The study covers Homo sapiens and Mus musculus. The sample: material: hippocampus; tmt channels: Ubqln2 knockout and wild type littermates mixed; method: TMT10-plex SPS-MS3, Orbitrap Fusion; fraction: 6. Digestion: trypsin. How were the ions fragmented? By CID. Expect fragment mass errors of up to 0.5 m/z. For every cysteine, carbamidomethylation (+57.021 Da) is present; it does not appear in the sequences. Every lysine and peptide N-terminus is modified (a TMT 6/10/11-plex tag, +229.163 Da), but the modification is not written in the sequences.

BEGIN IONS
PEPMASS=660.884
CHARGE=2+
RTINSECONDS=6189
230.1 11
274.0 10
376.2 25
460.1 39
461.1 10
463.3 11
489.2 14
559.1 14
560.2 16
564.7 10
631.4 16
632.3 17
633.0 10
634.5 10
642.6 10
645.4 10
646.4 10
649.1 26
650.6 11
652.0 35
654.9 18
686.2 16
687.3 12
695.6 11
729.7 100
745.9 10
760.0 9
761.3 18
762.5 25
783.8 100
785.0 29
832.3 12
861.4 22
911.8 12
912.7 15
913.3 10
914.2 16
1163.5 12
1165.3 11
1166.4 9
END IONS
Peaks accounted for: y1 = 376.2; y2 = 489.2; y3 = 560.2; y4 = 631.4; y5 = 762.5; y6 = 861.4; b2 = 460.1; b3 = 559.1; b5 = 761.3; b6 = 832.3; p-18^2 = 652.0; b2 iso1 = 461.1
Match: DDVMAALK [very strong]
Mods: only the fixed ones
Chemical formula: C52[13C]8H103N11[15N]2O17S
Explained intensity: 32%